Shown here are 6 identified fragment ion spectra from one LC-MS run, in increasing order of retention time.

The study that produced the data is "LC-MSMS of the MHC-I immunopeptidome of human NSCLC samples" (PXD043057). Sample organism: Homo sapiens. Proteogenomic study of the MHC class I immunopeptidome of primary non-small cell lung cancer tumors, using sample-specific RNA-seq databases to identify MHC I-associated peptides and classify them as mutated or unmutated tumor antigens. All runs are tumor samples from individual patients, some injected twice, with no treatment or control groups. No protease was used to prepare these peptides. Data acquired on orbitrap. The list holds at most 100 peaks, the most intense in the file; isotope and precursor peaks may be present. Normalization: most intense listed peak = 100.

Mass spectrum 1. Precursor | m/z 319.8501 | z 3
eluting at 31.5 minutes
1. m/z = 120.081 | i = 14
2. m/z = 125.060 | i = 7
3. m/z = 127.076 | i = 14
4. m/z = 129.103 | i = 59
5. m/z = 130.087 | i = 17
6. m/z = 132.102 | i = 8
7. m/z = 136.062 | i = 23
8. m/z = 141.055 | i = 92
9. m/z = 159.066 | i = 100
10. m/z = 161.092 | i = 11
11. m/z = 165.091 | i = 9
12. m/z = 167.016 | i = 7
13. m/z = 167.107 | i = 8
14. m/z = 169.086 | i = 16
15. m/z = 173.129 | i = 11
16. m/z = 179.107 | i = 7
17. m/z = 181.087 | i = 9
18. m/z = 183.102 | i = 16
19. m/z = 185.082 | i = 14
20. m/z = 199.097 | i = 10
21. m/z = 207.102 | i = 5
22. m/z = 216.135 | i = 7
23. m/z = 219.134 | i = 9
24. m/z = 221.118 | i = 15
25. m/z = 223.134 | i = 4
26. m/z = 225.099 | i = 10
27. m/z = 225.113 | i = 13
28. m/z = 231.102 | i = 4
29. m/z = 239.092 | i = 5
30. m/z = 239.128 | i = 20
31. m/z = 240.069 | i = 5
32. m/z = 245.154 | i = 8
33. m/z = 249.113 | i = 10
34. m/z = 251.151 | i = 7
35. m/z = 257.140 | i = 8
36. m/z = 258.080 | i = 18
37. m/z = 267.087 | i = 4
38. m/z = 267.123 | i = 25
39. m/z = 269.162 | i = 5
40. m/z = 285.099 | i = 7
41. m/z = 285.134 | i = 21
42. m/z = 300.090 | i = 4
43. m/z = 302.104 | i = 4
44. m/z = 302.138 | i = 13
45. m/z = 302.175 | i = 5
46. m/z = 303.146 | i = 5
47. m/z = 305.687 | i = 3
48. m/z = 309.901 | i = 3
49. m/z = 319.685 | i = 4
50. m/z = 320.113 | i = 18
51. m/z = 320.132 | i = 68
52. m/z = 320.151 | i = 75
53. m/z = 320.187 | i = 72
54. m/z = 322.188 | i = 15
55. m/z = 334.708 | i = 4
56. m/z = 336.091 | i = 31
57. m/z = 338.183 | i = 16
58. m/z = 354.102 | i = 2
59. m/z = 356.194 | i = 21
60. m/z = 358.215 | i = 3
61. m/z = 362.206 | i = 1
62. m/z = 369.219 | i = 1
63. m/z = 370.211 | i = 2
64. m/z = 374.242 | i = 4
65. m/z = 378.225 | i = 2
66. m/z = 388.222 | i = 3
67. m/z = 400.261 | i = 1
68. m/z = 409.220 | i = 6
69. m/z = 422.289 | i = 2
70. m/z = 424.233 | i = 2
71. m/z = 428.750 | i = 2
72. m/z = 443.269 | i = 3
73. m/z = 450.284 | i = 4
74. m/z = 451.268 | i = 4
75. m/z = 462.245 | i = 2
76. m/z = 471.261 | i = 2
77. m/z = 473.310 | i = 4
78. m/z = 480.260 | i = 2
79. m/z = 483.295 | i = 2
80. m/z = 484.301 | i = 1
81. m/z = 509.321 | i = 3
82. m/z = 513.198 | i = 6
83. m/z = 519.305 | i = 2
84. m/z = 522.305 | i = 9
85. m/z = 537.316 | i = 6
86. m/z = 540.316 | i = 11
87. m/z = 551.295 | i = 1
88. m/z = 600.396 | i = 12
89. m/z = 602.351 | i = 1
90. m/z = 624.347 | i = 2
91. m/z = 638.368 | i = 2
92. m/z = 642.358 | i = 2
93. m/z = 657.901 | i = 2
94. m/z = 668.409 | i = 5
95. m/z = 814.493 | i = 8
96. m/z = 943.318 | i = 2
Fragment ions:
mz,ion
132.102,y1+
219.134,y2+
334.708,y6++
338.183,y3-H2O+
356.194,y3+
369.219,y7-H2O++
370.211,b7++
378.225,y7++
428.750,y8++
451.268,y4-H2O+
471.261,b5-H2O+
522.305,y5-H2O+
540.316,y5+
602.351,b6+
668.409,y6+
Best match: TTSKAIHSI
Probability: 0.90
Molecular formula: C41H72N12O14
Cleavages seen: 7 of 8
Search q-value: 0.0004

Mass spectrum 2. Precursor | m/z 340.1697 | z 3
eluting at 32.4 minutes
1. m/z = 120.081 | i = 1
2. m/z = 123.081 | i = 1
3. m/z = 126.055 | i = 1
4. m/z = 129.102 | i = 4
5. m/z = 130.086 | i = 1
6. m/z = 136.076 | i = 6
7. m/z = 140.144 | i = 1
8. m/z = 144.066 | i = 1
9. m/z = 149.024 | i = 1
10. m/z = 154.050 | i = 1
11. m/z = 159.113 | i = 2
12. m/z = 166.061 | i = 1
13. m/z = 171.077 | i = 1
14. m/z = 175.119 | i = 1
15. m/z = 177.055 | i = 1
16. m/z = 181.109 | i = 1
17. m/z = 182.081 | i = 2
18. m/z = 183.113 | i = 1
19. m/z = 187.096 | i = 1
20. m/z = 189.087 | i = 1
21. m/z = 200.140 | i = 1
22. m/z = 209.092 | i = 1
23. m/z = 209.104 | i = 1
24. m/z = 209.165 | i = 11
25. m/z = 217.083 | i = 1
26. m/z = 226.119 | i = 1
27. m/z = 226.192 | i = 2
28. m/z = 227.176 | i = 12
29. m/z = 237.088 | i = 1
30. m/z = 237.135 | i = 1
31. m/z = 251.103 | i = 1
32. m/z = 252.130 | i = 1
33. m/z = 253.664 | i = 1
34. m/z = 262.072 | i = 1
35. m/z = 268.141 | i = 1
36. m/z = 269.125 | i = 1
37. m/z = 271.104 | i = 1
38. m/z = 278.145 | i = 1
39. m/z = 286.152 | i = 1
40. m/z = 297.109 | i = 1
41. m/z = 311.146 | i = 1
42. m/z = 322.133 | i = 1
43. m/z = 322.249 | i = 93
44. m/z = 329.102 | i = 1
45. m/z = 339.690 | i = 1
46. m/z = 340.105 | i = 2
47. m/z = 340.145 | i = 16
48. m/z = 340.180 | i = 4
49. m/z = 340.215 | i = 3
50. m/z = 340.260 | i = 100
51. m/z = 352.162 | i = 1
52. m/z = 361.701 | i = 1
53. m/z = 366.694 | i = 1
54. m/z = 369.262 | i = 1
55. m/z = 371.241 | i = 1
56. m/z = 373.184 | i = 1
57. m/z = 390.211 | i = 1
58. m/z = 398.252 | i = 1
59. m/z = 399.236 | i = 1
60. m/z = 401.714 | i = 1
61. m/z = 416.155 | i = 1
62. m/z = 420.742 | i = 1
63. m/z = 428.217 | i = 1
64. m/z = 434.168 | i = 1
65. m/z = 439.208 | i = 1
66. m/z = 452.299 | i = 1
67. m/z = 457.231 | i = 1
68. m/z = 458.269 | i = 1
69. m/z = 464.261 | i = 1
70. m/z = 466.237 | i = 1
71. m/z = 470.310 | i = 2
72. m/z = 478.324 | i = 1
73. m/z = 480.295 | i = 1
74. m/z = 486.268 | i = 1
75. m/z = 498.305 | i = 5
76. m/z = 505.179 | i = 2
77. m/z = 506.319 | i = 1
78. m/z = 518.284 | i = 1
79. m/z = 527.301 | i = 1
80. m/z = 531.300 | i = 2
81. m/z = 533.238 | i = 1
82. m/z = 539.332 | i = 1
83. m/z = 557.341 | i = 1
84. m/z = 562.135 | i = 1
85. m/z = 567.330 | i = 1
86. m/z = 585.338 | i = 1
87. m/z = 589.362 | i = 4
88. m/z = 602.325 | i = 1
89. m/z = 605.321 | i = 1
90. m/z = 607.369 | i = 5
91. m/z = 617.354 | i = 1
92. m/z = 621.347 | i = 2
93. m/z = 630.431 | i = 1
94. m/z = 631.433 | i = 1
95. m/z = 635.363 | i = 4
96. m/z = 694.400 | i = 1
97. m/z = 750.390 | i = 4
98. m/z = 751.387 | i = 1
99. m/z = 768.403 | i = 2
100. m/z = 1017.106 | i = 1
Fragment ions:
mz,ion
136.076,imm(Y)
182.081,y1+
187.096,b3++
189.087,a2+
217.083,b2+
297.109,y2+
361.701,b6++
373.184,b3+
401.714,y6++
416.155,y3-H2O+
434.168,y3+
457.231,y7-H2O++
466.237,y7++
486.268,b4+
533.238,y4+
557.341,a5+
567.330,b5-H2O+
585.338,b5+
Best match: SERIVHDY
Probability: 0.90
Molecular formula: C44H67N13O15
Cleavages seen: 7 of 7
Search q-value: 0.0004

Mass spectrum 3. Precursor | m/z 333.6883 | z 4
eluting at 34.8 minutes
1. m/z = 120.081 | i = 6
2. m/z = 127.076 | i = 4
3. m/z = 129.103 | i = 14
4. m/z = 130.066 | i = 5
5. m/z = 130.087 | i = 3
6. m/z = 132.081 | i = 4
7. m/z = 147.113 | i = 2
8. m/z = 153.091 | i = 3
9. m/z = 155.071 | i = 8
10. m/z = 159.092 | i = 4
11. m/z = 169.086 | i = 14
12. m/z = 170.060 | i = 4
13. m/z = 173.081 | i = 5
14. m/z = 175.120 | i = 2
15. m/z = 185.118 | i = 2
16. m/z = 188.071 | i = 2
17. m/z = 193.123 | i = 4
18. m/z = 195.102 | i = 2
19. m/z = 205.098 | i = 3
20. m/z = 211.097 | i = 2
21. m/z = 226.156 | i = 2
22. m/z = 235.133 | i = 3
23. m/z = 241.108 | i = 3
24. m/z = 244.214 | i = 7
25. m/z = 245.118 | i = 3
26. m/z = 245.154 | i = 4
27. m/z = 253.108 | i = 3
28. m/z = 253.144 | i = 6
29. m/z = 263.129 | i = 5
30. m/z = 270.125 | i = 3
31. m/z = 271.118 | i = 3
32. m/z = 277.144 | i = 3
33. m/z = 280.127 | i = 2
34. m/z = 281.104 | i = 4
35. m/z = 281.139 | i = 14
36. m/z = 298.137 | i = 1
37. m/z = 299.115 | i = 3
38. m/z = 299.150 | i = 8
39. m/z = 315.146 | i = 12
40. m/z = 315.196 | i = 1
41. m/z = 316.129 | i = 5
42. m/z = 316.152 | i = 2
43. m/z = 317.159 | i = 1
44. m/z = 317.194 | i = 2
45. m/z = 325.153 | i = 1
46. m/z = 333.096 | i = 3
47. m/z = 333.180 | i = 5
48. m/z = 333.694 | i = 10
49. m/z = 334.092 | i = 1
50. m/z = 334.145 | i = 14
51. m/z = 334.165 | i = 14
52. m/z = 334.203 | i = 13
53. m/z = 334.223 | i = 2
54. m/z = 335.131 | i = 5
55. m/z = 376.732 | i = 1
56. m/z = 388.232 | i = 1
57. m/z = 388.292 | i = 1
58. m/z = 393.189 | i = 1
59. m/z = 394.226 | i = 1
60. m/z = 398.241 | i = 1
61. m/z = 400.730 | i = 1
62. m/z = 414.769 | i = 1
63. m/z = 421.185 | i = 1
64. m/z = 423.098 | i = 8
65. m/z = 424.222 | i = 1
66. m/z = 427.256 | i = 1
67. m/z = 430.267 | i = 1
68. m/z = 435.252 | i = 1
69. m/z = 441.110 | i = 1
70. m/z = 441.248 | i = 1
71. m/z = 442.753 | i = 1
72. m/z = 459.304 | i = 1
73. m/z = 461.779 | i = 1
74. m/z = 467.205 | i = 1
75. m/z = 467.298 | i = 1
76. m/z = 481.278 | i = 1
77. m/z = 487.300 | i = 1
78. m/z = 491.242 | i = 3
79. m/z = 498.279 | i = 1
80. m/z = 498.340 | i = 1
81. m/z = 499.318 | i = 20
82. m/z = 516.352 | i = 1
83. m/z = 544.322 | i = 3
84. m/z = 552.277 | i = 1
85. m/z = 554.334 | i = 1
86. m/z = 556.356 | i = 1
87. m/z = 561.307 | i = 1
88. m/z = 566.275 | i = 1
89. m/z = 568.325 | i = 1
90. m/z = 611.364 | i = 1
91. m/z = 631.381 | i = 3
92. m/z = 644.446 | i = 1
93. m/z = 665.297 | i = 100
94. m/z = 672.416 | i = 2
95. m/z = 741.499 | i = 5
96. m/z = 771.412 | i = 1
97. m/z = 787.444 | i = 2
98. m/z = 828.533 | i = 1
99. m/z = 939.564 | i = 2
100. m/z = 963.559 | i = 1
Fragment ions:
mz,ion
129.103,y1-H2O+
130.087,y1-NH3+
147.113,y1+
159.092,imm(W)
388.292,y3+
414.769,y7++
498.340,y4-H2O+
499.318,y4-NH3+
516.352,y4+
644.446,y5+
741.499,y6+
828.533,y7+
939.564,y8-H2O+
Best match: TSWESPKQIKK
Probability: 0.90
Molecular formula: C60H98N16O18
Cleavages seen: 6 of 10
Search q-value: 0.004

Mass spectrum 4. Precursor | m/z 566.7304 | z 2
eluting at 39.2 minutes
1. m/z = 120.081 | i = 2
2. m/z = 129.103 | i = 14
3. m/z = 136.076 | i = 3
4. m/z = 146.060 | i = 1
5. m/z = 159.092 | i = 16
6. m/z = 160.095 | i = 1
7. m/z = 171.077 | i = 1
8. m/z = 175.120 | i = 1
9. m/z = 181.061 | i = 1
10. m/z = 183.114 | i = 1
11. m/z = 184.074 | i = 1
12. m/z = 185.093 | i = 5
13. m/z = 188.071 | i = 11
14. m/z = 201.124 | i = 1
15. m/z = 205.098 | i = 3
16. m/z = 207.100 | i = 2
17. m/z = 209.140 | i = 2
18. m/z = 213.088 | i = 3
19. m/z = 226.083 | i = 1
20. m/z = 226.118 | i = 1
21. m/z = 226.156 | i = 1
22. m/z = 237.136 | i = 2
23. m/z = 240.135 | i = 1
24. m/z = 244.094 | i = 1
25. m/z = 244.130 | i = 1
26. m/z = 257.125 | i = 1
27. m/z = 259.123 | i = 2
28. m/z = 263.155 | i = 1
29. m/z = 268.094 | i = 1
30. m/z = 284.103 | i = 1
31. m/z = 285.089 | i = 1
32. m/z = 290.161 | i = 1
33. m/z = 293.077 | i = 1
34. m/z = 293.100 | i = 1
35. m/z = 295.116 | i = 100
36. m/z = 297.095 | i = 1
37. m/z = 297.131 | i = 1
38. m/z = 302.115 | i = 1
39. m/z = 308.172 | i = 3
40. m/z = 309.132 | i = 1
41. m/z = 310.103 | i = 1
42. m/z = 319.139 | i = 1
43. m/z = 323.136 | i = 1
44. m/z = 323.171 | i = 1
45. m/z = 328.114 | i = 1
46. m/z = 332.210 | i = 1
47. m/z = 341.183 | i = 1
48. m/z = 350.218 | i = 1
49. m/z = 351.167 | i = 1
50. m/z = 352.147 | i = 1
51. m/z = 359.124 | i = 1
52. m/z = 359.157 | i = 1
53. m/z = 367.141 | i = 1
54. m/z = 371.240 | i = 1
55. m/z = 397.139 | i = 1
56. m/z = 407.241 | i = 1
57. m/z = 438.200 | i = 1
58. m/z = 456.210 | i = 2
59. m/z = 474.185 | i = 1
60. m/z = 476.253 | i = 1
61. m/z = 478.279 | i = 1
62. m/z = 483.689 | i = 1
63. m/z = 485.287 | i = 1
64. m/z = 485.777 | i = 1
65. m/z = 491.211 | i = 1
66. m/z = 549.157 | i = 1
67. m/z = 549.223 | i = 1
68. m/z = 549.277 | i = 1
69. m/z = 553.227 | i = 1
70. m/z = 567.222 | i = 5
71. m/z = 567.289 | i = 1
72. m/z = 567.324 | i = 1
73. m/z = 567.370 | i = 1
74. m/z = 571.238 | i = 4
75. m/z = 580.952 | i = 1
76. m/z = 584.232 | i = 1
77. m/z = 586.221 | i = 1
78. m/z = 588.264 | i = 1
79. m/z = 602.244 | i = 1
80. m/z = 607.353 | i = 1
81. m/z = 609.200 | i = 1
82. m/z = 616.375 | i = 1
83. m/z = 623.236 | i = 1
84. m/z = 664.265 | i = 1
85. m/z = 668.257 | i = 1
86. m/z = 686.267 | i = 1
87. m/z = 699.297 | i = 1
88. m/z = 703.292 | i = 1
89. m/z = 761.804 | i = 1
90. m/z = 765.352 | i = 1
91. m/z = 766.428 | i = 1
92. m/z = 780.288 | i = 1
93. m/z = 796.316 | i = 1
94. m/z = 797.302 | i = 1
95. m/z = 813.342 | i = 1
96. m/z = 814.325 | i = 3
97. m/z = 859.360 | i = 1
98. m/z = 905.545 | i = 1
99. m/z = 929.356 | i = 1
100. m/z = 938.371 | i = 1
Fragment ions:
mz,ion
159.092,imm(W)
160.095,imm(W) isotope
185.093,a2+
205.098,y1+
213.088,b2+
302.115,y2-NH3+
310.103,b3-H2O+
319.139,y2+
328.114,b3+
341.183,int. PDK
359.157,int. DKD
438.200,b4-H2O+
456.210,b4+
474.185,int. DKDD
553.227,b5-H2O+
571.238,b5+
668.257,b6-H2O+
686.267,b6+
699.297,int. PDKDDQ
796.316,b7-H2O+
797.302,b7-NH3+
814.325,b7+
Best match: DPDKDDQNW
Probability: 0.99
Molecular formula: C47H65N13O20
Cleavages seen: 7 of 8
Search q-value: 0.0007

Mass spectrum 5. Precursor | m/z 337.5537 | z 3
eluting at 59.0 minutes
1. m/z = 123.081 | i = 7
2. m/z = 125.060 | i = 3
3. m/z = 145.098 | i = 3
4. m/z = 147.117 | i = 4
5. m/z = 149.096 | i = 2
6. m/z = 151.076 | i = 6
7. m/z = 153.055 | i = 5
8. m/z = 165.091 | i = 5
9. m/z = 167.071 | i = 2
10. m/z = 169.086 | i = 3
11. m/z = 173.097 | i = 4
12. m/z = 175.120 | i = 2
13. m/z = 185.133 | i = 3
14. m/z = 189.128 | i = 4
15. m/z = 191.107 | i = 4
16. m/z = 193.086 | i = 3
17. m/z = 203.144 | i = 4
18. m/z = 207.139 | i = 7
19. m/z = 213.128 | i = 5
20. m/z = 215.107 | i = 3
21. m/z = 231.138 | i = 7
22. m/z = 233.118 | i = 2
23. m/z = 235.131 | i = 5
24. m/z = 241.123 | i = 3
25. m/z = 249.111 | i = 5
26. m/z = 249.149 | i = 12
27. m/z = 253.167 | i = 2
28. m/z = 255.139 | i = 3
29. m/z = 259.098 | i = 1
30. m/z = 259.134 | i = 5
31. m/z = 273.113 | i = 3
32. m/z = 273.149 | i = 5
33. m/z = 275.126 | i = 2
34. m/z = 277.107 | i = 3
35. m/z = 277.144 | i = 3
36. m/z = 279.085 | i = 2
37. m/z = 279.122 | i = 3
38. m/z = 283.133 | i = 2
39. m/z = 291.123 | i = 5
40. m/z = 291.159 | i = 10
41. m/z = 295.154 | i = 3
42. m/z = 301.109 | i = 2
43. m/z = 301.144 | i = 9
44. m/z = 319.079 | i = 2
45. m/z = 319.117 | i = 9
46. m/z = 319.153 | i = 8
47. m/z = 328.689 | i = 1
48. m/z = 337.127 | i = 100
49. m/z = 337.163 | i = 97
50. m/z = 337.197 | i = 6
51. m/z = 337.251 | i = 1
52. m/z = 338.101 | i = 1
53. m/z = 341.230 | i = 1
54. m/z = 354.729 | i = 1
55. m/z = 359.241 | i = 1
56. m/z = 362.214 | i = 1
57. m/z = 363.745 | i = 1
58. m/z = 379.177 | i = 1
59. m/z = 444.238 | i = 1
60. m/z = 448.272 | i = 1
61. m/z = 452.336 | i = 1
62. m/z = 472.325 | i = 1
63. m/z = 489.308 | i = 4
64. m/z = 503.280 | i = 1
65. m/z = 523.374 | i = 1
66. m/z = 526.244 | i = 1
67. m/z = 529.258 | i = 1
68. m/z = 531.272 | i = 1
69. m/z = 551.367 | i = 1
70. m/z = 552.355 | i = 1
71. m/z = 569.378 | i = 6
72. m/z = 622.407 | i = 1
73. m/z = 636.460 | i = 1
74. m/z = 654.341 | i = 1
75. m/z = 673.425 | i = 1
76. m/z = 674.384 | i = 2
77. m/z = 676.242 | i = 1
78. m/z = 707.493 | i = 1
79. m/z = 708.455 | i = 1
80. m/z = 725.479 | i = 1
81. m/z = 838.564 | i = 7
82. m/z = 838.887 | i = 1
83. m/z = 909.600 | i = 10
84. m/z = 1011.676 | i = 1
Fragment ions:
mz,ion
145.098,a2+
175.120,y1+
213.128,b4-NH3++
341.230,y3-H2O+
354.729,y6-NH3++
359.241,y3+
472.325,y4+
552.355,y5-NH3+
569.378,y5+
708.455,y6-NH3+
725.479,y6+
838.564,y7+
909.600,y8+
Best match: TAIRPIALR
Probability: 0.99
Molecular formula: C45H83N15O11
Cleavages seen: 7 of 8
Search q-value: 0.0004

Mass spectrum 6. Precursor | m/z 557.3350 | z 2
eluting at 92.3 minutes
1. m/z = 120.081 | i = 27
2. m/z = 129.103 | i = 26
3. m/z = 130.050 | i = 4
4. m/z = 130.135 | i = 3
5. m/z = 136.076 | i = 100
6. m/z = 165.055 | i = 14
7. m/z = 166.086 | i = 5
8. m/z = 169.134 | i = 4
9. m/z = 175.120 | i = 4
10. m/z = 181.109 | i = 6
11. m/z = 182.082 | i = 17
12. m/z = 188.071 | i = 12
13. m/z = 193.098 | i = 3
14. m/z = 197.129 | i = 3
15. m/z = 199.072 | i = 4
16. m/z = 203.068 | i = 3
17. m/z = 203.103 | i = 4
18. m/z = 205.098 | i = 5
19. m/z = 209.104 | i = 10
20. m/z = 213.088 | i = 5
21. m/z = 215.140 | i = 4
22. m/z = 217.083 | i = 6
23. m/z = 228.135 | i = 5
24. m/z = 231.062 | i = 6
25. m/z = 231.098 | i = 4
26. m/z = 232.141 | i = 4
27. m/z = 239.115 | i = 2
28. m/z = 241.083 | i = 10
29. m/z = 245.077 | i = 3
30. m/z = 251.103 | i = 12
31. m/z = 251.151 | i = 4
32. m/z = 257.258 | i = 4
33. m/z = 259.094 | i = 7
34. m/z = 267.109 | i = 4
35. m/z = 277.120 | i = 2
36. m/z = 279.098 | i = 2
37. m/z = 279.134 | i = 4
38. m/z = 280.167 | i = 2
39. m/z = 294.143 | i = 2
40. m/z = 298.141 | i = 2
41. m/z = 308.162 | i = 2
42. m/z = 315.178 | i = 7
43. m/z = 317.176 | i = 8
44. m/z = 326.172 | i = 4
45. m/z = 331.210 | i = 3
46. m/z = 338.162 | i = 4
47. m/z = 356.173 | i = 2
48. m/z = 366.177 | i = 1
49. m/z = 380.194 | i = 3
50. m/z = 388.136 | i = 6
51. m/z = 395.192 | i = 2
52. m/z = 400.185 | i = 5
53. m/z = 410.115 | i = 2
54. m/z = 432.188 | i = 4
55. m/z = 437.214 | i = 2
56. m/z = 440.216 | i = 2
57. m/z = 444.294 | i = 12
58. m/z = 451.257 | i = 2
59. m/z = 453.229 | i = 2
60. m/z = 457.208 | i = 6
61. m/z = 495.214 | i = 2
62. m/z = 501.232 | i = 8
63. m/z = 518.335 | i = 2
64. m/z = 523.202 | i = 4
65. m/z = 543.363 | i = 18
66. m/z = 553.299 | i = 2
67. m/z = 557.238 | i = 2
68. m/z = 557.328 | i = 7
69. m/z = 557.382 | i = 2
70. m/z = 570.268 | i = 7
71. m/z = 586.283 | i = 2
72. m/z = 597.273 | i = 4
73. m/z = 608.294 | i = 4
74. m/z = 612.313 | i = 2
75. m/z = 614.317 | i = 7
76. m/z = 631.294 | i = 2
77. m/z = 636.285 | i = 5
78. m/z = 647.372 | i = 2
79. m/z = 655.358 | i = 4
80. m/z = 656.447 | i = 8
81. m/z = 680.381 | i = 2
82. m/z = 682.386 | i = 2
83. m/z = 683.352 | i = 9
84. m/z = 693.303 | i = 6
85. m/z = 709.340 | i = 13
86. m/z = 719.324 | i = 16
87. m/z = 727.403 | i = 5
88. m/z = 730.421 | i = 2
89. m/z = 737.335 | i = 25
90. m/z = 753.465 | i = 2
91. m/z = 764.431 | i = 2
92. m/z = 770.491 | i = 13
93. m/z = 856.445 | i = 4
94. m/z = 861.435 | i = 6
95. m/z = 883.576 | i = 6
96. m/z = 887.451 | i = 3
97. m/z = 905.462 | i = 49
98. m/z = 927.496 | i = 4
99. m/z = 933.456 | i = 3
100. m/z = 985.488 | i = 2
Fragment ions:
mz,ion
175.120,y1+
203.103,a2+
213.088,b2-H2O+
231.098,b2+
232.141,y2+
326.172,b3-H2O+
331.210,y3+
440.216,b4-H2O+
444.294,y4+
543.363,y5+
553.299,b5-H2O+
656.447,y6+
753.465,y7-NH3+
770.491,y7+
883.576,y8+
Best match: ETLNIVLVGR
Probability: 0.90
Molecular formula: C49H88N14O15
Cleavages seen: 8 of 9
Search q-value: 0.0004